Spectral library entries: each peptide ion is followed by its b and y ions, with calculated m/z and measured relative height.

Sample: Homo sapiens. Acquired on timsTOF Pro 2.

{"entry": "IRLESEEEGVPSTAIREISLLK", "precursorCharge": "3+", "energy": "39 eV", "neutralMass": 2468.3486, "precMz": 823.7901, "productMz": [522.2538,664.4008,857.4363,948.9867,1005.5287,1043.5004,1100.5890,1105.5868,1142.5688,1162.1288,1327.7944], "I": [95,100,42,58,87,75,78,98,37,84,94], "ion": ["b9^2","y12^2","b7","b17^2","b18^2","b9","y20^2","b20^2","b10","b21^2","y12"]}

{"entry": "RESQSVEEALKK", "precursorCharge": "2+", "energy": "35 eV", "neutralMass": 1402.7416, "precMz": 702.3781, "productMz": [275.2078,388.2918,459.3289,588.3715,687.3420,717.4141,816.3846,903.5146,945.4272,1016.4644,1129.5483,1257.6433], "I": [42,54,77,100,83,55,74,48,85,79,91,59], "ion": ["y2","y3","y4","y5","b6","y6","b7","y8","b8","b9","b10","b11"]}

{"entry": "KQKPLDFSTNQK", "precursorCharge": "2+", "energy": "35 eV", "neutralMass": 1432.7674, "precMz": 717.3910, "productMz": [257.1608,385.2558,577.2940,595.3926,710.4196,724.3624,839.3893,1049.5262,1159.6106,1177.6212], "I": [69,97,48,60,64,100,98,63,90,52], "ion": ["b2","b3","y5","b5","b6","y6","y7","y9","b10","y10"]}

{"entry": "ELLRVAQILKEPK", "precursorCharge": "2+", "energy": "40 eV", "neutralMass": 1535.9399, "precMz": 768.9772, "productMz": [244.1656,501.3031,512.3191,855.5298,1036.6514,1164.7463,1293.7889,1407.9045], "I": [66,69,75,48,82,58,100,9], "ion": ["y2","y4","b4","y7","b9","b10","b11","y12"]}

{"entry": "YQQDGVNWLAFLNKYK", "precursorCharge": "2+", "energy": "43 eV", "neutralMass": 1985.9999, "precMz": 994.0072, "productMz": [310.1761,438.2711,665.3981,691.3046,805.3475,812.4665,883.5036,996.5877,1104.5109,1175.5480,1322.6165,1395.7783,1677.8384,1695.8854], "I": [100,16,49,43,59,34,37,44,51,42,38,43,7,50], "ion": ["y2","y3","y5","b6","b7","y6","y7","y8","b9","b10","b11","y11","b14","y14"]}

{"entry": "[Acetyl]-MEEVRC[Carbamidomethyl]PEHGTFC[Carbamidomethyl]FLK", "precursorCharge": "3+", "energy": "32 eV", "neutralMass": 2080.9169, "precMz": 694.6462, "productMz": [432.1435,505.2498,567.2960,605.7526,684.7872,714.3643,758.3214,776.3634,815.4120,825.8976,838.3367,847.3437,872.4335,890.4189,911.8709,954.9402,1009.4924,1073.4391], "I": [33,49,32,100,55,26,50,60,33,51,45,20,43,36,38,34,22,36], "ion": ["b3","y8^2","y4","b9^2","b11^2","y5","b12^2","y12^2","y6","y13^2","b13^2","b6","y7","y14^2","b14^2","y15^2","y8","b8"]}

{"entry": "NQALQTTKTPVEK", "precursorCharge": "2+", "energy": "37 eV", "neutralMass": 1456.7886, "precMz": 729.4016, "productMz": [243.1088,276.1554,314.1459,427.2299,472.2766,555.2885,573.3243,656.3362,701.4192,757.3839,802.4669,885.4789,903.5146,986.5266,1031.5731,1083.5793,1144.6572,1182.6477,1215.6943], "I": [100,10,26,4,45,24,14,29,8,24,23,50,12,53,26,9,32,21,21], "ion": ["b2","y2","b3","b4","y4","b5","y5","b6","y6","b7","y7","b8","y8","b9","y9","b10","y10","b11","y11"]}

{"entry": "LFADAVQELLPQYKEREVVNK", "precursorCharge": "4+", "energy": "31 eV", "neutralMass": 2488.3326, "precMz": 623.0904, "productMz": [261.1598,332.1969,372.7218,447.2238,459.2926,518.2609,582.8222,617.3293,646.8515,695.3779,744.4363,745.3879,751.9199,808.4620,872.9832,873.4590,873.4789,874.4305,937.0125,986.5468,987.5146,1001.5738,1022.0653,1079.5787,1100.5986,1115.0994,1164.6372,1389.7485], "I": [32,13,30,11,22,9,3,39,20,100,32,19,64,29,81,34,25,21,20,33,13,24,30,16,9,33,7,13], "ion": ["b2","b3","y6^2","b4","y4","b5","y9^2","b6","y10^2","y11^2","y6","b7","y12^2","y13^2","y14^2","b15^2","y7","b8","y15^2","y16^2","b9","y8","y17^2","y18^2","b10","y19^2","y9","y11"]}

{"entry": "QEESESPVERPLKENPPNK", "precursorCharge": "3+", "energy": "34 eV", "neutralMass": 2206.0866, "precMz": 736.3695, "productMz": [387.1510,569.3042,596.8435,759.4254,802.9414,819.9021,876.9236,910.9787,975.5000,1036.5786,1040.0212,1321.7223], "I": [69,23,66,69,59,100,7,78,69,28,76,65], "ion": ["b3","y5","y10^2","y13^2","y14^2","b14^2","b15^2","y16^2","y17^2","y9","y18^2","y11"]}

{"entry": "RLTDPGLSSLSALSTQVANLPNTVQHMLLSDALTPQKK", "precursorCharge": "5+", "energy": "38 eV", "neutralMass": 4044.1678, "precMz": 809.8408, "productMz": [377.2163,450.7611,486.2671,494.2771,500.3191,520.7904,564.3064,601.3668,607.3611,640.3413,656.3670,699.8830,741.4109,753.4254,785.4880,814.4361,840.4574,900.5149,927.4894,956.5104,962.5197,1011.0460,1100.6310,1124.6095,1160.1281,1198.6426,1213.7151,1282.6876,1311.7267,1324.2155], "I": [81,54,68,86,59,82,92,50,14,100,91,73,34,48,43,72,57,47,32,50,52,91,21,75,59,37,30,15,43,61], "ion": ["b7^2","y8^2","b4","y9^2","y4","b10^2","b11^2","y5","y11^2","b6","b13^2","b14^2","y13^2","b7","y7","b16^2","b8","y8","b9","b19^2","y17^2","y18^2","y10","y20^2","y21^2","b12","y11","b25^2","b13","y24^2"]}

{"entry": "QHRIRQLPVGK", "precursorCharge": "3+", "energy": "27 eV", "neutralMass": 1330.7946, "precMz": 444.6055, "productMz": [346.2092,400.2554,410.2385,455.7953,466.7805,515.3069,533.8458,564.8411,593.3518,602.3753,691.4111,932.5537], "I": [59,65,45,85,70,63,60,100,66,56,22,40], "ion": ["b5^2","y4","b6^2","y8^2","b7^2","b8^2","y9^2","b9^2","b10^2","y10^2","b5","b7"]}

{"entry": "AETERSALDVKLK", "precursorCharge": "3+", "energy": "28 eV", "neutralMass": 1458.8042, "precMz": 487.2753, "productMz": [260.1969,358.2393,388.2918,487.2329,487.3603,515.3244,579.8457,587.2784,602.3872,630.3695,674.3104,694.8908,715.4713,745.3475,873.5404,973.4585], "I": [40,37,31,45,28,54,41,26,20,100,41,36,32,29,18,4], "ion": ["y2","y6^2","y3","b9^2","y4","y9^2","y10^2","b5","y5","y11^2","b6","y12^2","y6","b7","y8","b9"]}